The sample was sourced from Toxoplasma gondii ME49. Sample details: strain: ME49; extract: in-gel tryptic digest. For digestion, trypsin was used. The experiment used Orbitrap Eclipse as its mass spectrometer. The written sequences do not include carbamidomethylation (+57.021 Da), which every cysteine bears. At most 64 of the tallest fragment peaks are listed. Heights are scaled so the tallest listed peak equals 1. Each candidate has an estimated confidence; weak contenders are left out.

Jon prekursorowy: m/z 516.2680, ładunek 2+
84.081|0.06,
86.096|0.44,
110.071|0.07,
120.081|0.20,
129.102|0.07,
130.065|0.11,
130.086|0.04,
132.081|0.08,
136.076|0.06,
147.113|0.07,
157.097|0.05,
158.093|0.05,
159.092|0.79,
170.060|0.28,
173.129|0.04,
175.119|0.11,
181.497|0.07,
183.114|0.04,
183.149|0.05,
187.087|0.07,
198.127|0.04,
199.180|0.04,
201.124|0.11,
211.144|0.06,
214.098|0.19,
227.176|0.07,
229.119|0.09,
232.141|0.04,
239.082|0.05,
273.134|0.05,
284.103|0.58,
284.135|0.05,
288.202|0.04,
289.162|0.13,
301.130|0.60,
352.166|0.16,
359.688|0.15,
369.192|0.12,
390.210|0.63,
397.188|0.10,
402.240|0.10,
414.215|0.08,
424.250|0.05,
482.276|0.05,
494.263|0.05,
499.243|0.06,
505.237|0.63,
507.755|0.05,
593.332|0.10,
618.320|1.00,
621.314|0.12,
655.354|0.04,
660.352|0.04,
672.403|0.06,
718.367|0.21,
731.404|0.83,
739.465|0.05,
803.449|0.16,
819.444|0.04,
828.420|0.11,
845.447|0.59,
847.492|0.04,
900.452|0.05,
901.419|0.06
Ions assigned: {"86.096": "immonium L/I", "110.071": "immonium H", "136.076": "immonium Y", "158.093": "y1-NH3", "175.119": "y1", "199.180": "internal LL-CO", "201.124": "internal LD-CO", "227.176": "internal LL", "229.119": "internal LD", "273.134": "a2", "301.130": "b2", "390.210": "y3", "414.215": "b3", "505.237": "y4", "507.755": "prec-NH3^2", "618.320": "y5", "731.404": "y6"}
Candidate sequences: {"YHLLDSQR": "99%"}
Theoretical neutral mass: 1030.5196 Da
Mass error: +1.8 ppm
Share of listed intensity explained: 46%
Backbone bonds with an ion: 5 of 7
Source protein: Bacterial alpha-2-macroglobulin MG10 domain-containing protein (TGME49_288000, S8EWM8)
Position in protein: 2759-2766
Organism: Toxoplasma gondii
Neutral mass: 1030.521 Da